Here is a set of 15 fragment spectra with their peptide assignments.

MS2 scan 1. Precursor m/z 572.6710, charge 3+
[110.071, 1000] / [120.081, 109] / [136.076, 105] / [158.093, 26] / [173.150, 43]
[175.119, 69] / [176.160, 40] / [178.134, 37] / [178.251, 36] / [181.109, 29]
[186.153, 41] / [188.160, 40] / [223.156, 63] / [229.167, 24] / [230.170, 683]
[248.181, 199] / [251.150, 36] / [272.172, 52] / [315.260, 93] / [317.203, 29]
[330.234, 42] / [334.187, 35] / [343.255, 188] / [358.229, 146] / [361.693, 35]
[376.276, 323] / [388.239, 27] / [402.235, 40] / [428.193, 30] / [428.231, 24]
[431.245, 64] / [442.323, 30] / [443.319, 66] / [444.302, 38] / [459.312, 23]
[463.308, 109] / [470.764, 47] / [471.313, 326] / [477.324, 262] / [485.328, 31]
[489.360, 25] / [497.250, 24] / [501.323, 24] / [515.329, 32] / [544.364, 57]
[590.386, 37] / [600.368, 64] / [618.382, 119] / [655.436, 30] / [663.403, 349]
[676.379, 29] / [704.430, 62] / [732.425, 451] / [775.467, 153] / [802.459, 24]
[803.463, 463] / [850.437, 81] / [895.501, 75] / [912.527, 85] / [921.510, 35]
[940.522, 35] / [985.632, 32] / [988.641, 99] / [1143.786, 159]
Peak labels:
imm(H) 110.071
whole tag 230.170
b5 803.463
b4 732.425
y3 663.403
b2 471.313
y1 376.276
y2 477.324
b1 343.255
a5 775.467
b3 618.382
imm(F) 120.081
a1 315.260
a6 912.527
a2 443.319
b3-H2O 600.368
HI-CO internal 223.156
a4 704.430
b6²⁺ 470.764
a3 590.386
HI internal 251.150
b6 940.522
y2-H2O 459.312
Candidates:
* (+229.16)-IQFNAHIWTK(+229.16) | 0.99
Molecular formula: C76[13C]8H128N18[15N]2O18 | Explained intensity: 70%

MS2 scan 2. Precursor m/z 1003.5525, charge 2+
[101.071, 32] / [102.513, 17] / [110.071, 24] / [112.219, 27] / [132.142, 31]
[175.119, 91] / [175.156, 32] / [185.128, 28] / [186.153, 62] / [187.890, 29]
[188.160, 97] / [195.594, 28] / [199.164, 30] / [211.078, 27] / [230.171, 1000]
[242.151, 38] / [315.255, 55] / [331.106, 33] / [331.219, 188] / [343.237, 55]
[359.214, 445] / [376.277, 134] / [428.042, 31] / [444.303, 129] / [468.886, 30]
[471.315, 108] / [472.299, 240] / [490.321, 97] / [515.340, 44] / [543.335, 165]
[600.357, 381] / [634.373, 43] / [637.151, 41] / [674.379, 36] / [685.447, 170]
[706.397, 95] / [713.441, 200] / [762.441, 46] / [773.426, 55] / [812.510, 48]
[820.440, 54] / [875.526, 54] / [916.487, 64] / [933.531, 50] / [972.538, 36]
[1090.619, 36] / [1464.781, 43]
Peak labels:
whole tag 230.171
b1 359.214
b4 600.357
b2 472.299
b5 713.441
a1 331.219
a5 685.447
b3 543.335
y1 376.277
a2 444.303
y2 490.321
y4 706.397
y5 820.440
y6 933.531
b6 812.510
a3 515.340
LAG internal 242.151
b7 972.538
LA internal 185.128
Candidates:
* (+229.16)-ELAGIVC(+57.02)TLNSENK(+229.16) | 0.99
Molecular formula: C80[13C]8H150N20[15N]2O28S | Explained intensity: 74%

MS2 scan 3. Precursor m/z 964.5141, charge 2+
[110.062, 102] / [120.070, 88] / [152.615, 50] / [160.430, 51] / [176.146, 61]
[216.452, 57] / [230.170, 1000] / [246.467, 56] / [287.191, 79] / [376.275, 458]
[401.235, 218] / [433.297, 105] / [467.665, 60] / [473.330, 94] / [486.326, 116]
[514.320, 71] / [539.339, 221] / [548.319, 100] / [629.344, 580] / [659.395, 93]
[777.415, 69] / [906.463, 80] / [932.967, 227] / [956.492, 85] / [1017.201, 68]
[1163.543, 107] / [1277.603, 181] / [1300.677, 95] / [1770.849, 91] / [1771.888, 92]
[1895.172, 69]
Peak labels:
whole tag 230.170
b4 629.344
y1 376.275
y2 539.339
b2 401.235
a3 486.326
b1 287.191
b3 514.320
Candidates:
* (+229.16)-GNLDFEQENLYK(+229.16) | 0.99
Molecular formula: C81[13C]8H136N18[15N]2O27 | Explained intensity: 57%

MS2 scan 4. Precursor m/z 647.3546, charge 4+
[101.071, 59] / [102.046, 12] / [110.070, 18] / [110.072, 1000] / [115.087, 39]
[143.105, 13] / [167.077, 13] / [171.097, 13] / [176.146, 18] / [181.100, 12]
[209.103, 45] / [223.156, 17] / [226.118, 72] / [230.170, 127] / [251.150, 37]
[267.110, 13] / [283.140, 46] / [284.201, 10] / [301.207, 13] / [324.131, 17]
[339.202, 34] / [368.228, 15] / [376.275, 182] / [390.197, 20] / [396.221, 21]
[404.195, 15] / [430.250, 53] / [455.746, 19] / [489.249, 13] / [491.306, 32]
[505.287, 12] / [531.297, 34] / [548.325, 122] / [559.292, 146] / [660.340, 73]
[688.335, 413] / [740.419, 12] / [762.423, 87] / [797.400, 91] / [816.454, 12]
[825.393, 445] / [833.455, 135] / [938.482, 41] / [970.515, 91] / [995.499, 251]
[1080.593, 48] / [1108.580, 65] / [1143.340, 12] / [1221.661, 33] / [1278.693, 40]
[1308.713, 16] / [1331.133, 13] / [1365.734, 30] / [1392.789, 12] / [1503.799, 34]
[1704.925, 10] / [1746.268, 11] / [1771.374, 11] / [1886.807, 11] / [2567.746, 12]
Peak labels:
imm(H) 110.072
b5 825.393
b4 688.335
b7 995.499
y1 376.275
b3 559.292
y6 833.455
whole tag 230.170
y3 548.325
a5 797.400
y7 970.515
y5 762.423
a4 660.340
PQ internal 226.118
b8 1108.580
imm(Q) 101.071
b2 430.250
a8 1080.593
GPQ internal 283.140
HA internal 209.103
b6 938.482
b10 1278.693
HL internal 251.150
b12 1503.799
PQL internal 339.202
b9 1221.661
y2 491.306
y11 1365.734
LGPQ internal 396.221
HAD internal 324.131
HL-CO internal 223.156
y10 1308.713
b5-H2O²⁺ 404.195
b1 301.207
EH internal 267.110
b7-H2O²⁺ 489.249
y14-NH3²⁺ 816.454
Candidates:
* (+229.16)-AEEEHLGILGPQLHADVGDK(+229.16) | 0.99
Molecular formula: C108[13C]8H186N28[15N]2O36 | Explained intensity: 92%

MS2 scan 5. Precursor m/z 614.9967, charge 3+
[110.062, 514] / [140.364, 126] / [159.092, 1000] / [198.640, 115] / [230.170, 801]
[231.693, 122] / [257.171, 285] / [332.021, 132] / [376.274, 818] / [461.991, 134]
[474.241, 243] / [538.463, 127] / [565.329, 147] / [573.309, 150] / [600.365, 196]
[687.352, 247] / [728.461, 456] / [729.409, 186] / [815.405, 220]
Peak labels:
imm(W) 159.092
y1 376.274
whole tag 230.170
y2²⁺ 257.171
b4 687.352
b2 474.241
b5 815.405
y3 600.365
y4 729.409
b3 573.309
Candidates:
* (+229.16)-EDVNQWLESHK(+229.16) | 0.99
Molecular formula: C76[13C]8H129N19[15N]2O25 | Explained intensity: 69%

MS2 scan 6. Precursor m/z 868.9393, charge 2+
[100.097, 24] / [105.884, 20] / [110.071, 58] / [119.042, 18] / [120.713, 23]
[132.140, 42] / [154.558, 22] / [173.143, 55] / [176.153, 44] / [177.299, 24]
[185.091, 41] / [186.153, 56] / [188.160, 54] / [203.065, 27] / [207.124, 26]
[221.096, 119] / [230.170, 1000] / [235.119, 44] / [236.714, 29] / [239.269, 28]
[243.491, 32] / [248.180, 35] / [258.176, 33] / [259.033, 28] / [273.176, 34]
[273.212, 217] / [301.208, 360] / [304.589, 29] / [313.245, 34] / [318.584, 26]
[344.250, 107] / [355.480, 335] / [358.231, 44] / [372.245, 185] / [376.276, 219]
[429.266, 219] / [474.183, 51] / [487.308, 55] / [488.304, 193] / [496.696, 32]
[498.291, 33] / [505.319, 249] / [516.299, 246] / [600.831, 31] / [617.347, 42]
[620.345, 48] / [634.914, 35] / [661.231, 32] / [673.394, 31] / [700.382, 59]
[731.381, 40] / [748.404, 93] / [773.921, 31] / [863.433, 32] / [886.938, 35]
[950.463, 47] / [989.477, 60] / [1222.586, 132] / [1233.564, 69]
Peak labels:
whole tag 230.170
b1 301.208
y2 505.319
b4 516.299
y1 376.276
b3 429.266
a1 273.212
a4 488.304
b2 372.245
a2 344.250
y4 748.404
b9 989.477
b6 700.382
y2-H2O 487.308
PSSSD internal 474.183
y3 620.345
y6 950.463
SP internal 185.091
y4-NH3 731.381
b4-H2O 498.291
y5 863.433
SD internal 203.065
Candidates:
* (+229.16)-AAGSPSSSDQDEK(+229.16) | 0.99
Molecular formula: C65[13C]8H119N17[15N]2O29 | Explained intensity: 67%

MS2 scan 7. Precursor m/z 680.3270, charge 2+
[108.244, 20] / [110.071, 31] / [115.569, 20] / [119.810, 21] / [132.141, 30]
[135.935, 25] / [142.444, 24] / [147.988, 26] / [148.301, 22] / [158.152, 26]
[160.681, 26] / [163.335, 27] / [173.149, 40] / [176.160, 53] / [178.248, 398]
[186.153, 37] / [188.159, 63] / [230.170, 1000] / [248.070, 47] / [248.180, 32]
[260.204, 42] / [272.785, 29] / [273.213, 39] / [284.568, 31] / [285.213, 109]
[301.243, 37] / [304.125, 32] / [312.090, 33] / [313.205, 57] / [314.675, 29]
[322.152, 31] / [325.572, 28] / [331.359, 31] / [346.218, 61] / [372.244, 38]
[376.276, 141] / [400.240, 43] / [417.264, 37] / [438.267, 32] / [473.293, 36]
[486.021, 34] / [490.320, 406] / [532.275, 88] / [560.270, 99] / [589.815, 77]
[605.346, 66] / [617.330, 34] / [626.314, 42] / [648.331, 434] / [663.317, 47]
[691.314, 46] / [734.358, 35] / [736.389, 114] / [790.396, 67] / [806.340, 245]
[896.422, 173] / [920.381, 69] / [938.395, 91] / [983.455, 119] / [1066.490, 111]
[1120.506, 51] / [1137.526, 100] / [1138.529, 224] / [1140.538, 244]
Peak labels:
whole tag 230.170
precursor-CH4SO²⁺ 648.331
y2 490.320
b5-CH4SO 806.340
y5 896.422
y1 376.276
y6 983.455
y4 736.389
b3-CH4SO 560.270
b6-CH4SO 920.381
y3 605.346
b4-CH4SO 691.314
b2-CH4SO 400.240
y2-NH3 473.293
Candidates:
* (+229.16)-M(+15.99)SC(+57.02)MDNK(+229.16) | 0.99
Molecular formula: C48[13C]8H96N12[15N]2O18S3 | Explained intensity: 51%

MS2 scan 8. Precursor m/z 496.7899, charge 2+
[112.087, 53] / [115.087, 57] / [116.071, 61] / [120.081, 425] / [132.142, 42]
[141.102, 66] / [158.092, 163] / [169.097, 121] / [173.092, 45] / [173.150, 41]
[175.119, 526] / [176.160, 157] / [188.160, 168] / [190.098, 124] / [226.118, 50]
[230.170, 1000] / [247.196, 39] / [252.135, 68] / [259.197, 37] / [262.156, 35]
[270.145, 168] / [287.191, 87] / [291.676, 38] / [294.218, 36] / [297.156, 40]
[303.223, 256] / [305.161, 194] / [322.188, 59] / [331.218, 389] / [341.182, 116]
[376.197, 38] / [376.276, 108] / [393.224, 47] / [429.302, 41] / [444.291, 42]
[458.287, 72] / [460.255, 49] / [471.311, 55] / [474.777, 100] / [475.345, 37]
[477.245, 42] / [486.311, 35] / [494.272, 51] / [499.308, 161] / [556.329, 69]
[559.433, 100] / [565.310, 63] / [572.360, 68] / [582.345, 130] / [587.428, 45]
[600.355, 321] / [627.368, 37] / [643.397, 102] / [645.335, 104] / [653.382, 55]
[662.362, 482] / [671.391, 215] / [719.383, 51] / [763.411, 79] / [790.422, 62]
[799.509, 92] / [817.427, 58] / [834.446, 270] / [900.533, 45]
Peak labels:
whole tag 230.170
y1 175.119
y6 662.362
imm(F) 120.081
b1 331.218
b4 600.355
a1 303.223
b5 671.391
y2-NH3 305.161
PAT internal 270.145
y1-NH3 158.092
b3 499.308
b4-H2O 582.345
PA internal 169.097
PATA internal 341.182
y6-NH3 645.335
a5 643.397
a4 572.360
PAT-H2O internal 252.135
PA-CO internal 141.102
y5 565.310
y2 322.188
b5-H2O 653.382
a3 471.311
imm(R-NH3) 112.087
y4 494.272
y3 393.224
AT internal 173.092
y4-NH3 477.245
y3-NH3 376.197
Candidates:
* (+229.16)-TPATAFR | 0.99
Molecular formula: C42[13C]4H74N11[15N]O12 | Explained intensity: 70%

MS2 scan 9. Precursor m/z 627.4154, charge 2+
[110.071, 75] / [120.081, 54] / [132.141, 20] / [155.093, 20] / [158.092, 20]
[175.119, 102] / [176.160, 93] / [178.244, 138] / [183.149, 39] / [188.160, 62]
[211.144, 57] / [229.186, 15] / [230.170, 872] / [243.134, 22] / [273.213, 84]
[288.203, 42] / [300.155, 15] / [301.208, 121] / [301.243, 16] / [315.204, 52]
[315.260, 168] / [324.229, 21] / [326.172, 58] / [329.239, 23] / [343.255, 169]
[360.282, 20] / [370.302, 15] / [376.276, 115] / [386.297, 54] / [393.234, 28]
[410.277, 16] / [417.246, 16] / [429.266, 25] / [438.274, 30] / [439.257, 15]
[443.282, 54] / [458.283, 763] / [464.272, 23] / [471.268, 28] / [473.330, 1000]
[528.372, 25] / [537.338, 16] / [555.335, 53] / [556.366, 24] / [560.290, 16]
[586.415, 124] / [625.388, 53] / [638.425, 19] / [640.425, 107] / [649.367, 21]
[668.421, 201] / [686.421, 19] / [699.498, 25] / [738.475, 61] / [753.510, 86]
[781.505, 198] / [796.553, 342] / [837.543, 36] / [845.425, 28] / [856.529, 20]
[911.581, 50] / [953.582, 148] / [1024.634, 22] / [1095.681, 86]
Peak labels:
y2 473.330
whole tag 230.170
b2 458.283
y5 796.553
b4 668.421
b5 781.505
b1 343.255
a1 315.260
y3 586.415
y1 376.276
a4 640.425
a5 753.510
DPL internal 326.172
PL internal 211.144
b3 555.335
y6 911.581
PL-CO internal 183.149
y4 699.498
PLL internal 324.229
DPLL internal 439.257
Candidates:
* (+229.16)-IDPLLPK(+229.16) | 0.99
Molecular formula: C54[13C]8H106N10[15N]2O14 | Explained intensity: 70%

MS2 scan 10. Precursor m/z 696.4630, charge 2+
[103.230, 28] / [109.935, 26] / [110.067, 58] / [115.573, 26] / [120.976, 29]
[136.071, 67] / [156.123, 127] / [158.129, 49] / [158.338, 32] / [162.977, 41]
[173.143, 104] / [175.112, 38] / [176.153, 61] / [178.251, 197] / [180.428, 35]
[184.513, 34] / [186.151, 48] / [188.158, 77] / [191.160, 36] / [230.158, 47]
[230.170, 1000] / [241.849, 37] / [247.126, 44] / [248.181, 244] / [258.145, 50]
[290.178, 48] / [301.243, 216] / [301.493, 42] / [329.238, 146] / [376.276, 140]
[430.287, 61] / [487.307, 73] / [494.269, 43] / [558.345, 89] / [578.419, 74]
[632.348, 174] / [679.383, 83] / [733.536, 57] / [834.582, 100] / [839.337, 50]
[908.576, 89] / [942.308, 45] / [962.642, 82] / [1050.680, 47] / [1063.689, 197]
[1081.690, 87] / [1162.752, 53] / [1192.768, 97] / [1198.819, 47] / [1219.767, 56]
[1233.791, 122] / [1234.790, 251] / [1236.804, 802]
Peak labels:
whole tag 230.170
a1 301.243
y6 1063.689
b1 329.238
y1 376.276
y3 834.582
b4 558.345
y5 962.642
b3 487.307
b2 430.287
y2 733.536
Candidates:
* (+229.16)-VTGATK(+229.16)K(+229.16) | 0.99
Molecular formula: C54[13C]12H117N12[15N]3O16 | Explained intensity: 37%

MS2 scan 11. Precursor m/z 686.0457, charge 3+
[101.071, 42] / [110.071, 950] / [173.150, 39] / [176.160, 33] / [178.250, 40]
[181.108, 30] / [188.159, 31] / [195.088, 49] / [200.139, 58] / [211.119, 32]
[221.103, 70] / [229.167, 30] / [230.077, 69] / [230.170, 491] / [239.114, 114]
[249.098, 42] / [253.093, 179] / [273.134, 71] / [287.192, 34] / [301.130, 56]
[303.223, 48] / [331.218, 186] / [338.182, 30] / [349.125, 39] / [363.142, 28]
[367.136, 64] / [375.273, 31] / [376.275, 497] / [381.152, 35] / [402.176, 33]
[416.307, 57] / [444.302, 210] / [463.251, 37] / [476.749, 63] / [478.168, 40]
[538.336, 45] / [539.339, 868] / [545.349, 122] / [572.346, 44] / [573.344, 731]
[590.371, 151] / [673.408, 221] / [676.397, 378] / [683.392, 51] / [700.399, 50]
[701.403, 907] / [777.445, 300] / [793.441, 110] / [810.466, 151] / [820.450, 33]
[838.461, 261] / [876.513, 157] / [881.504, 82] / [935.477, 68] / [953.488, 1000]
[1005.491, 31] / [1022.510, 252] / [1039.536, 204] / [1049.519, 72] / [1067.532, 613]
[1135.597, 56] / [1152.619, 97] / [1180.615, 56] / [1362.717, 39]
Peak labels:
b6 953.488
imm(H) 110.071
b4 701.403
y2 539.339
b3 573.344
b7 1067.532
y1 376.275
whole tag 230.170
y3 676.397
y4 777.445
b5 838.461
a4 673.408
b2 444.302
a7 1039.536
b1 331.218
HD internal 253.093
y5 876.513
a5 810.466
a3 545.349
TH internal 239.114
a8 1152.619
b7-H2O 1049.519
HY-CO internal 273.134
TH-H2O internal 221.103
DN internal 230.077
b6-H2O 935.477
HDN internal 367.136
a2 416.307
HY internal 301.130
b8 1180.615
b4-H2O 683.392
a1 303.223
imm(Q) 101.071
b10-H2O 1362.717
QHD internal 381.152
THY internal 402.176
b5-H2O 820.450
TH-CO internal 211.119
VTH internal 338.182
Candidates:
* (+229.16)-TLEQHDNIVTHYK(+229.16) | 0.99
Molecular formula: C86[13C]8H148N22[15N]2O27 | Explained intensity: 87%

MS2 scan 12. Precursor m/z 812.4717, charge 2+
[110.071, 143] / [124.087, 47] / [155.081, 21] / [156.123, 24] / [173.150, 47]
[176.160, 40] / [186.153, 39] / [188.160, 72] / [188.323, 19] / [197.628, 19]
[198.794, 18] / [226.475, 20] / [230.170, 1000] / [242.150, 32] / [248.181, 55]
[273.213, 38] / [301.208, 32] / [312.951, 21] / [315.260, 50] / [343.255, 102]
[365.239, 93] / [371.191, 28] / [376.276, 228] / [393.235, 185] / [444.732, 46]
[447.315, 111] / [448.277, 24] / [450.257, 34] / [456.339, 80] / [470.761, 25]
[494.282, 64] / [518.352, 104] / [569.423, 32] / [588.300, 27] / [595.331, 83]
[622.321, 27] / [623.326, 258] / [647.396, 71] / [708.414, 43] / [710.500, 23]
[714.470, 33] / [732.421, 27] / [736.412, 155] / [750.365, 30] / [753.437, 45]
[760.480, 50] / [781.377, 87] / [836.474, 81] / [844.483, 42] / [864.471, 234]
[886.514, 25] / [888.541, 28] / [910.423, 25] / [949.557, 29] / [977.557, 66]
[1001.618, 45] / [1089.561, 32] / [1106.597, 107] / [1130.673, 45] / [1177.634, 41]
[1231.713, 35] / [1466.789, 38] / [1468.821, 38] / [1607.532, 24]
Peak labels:
whole tag 230.170
b3 623.326
b5 864.471
y1 376.276
b1 393.235
b4 736.412
y2 447.315
b7 1106.597
y3 518.352
a1 365.239
a3 595.331
a5 836.474
y4 647.396
b6 977.557
b2 494.282
y5 760.480
y8 1130.673
y7 1001.618
a4 708.414
b8 1177.634
y9 1231.713
LQ internal 242.150
b7-NH3 1089.561
a6 949.557
y6 888.541
ELQ internal 371.191
Candidates:
* (+229.16)-YTELQLEAAK(+229.16) | 0.99
Molecular formula: C68[13C]8H124N14[15N]2O22 | Explained intensity: 68%

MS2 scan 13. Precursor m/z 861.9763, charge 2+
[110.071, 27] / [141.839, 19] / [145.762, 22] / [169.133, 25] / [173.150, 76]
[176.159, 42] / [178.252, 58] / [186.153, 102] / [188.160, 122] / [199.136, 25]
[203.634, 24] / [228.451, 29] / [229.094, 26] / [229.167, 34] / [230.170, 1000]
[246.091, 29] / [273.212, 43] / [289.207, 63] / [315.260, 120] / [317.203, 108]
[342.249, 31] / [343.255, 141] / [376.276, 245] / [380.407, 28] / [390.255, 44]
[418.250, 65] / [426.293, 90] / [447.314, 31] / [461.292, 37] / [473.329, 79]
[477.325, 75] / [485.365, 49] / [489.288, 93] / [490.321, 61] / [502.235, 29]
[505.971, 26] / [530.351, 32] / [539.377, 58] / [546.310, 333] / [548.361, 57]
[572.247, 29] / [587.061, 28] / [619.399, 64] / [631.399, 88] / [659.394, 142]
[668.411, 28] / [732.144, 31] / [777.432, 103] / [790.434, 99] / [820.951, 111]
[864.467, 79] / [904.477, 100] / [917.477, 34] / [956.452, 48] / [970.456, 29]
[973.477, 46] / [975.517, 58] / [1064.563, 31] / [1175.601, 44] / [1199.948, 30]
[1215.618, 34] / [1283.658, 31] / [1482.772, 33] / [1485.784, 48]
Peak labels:
whole tag 230.170
b4 546.310
y1 376.276
b5 659.394
b1 317.203
b7 904.477
b6 790.434
b3 489.288
a5 631.399
y2 477.325
b2 418.250
y4 619.399
a1 289.207
b8 975.517
y3 548.361
a2 390.255
b10 1175.601
a3 461.292
y3-H2O 530.351
y8 1064.563
Candidates:
* (+229.16)-STAGIMNAEAATK(+229.16) | 0.99
Molecular formula: C67[13C]8H129N17[15N]2O24S | Explained intensity: 56%

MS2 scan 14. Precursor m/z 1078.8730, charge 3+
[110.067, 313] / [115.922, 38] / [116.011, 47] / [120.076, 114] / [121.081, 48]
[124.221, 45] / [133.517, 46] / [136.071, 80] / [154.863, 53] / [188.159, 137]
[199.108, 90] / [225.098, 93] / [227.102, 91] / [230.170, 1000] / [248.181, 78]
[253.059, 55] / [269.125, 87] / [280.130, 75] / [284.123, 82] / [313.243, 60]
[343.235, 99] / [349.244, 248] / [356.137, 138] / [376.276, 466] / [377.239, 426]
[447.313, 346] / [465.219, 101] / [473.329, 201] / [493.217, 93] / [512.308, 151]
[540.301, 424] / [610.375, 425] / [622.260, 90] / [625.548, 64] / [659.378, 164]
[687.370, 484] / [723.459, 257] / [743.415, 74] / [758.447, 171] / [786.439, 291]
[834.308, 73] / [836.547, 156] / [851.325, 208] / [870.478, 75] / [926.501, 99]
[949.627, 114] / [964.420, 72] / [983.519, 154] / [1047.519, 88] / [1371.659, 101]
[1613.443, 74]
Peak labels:
whole tag 230.170
b3 687.370
y1 376.276
b1 377.239
y3 610.375
b2 540.301
y2 447.313
b4 786.439
y4 723.459
a1 349.244
a4 758.447
a3 659.378
y5 836.547
b7-CH4SO 983.519
a2 512.308
y6 949.627
b10-CH4SO 1371.659
b6-CH4SO 926.501
PGNSH internal 493.217
SH internal 225.098
PGNSHE internal 622.260
b7 1047.519
PGN internal 269.125
Candidates:
* (+229.16)-FYFVM(+15.99)GGIC(+57.02)DPGNSHENDIILYAK(+229.16) | 0.99
Molecular formula: C141[13C]8H222N32[15N]2O42S2 | Explained intensity: 69%

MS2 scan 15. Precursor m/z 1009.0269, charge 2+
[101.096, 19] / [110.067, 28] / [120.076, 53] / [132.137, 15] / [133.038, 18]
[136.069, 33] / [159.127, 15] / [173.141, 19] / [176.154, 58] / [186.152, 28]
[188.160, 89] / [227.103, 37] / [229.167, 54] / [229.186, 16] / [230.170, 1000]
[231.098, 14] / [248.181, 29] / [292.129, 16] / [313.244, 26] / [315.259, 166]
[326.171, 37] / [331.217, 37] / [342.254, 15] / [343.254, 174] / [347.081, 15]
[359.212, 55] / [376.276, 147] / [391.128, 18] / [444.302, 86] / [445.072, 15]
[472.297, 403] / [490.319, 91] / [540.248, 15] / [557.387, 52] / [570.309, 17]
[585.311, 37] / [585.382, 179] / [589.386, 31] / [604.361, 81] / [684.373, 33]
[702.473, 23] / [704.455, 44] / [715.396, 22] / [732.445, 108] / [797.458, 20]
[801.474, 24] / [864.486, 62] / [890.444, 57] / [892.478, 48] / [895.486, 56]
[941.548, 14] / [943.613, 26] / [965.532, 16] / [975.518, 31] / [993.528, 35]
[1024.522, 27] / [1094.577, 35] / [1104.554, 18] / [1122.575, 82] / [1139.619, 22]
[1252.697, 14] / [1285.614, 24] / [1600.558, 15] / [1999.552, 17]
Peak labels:
whole tag 230.170
b2 472.297
b3 585.382
b1 343.254
a1 315.259
y1 376.276
b4 732.445
y2 490.319
a2 444.302
b7 1122.575
y3 604.361
a5 864.486
y5 895.486
a3 557.387
b5 892.478
a4 704.455
b6 993.528
a7 1094.577
b6-H2O 975.518
y6 1024.522
y4-NH3 715.396
b7-H2O 1104.554
C(+57.02)TE internal 391.128
a6 965.532
YQ internal 292.129
TE internal 231.098
Candidates:
* (+229.16)-IELFC(+57.02)TEYQNNK(+229.16) | 0.99
Molecular formula: C84[13C]8H143N19[15N]2O27S | Explained intensity: 73%

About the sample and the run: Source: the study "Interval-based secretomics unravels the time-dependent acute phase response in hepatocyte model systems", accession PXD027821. Organism(s): Homo sapiens. Digestion of the proteins employed trypsin. The mass spectrometer was Q Exactive.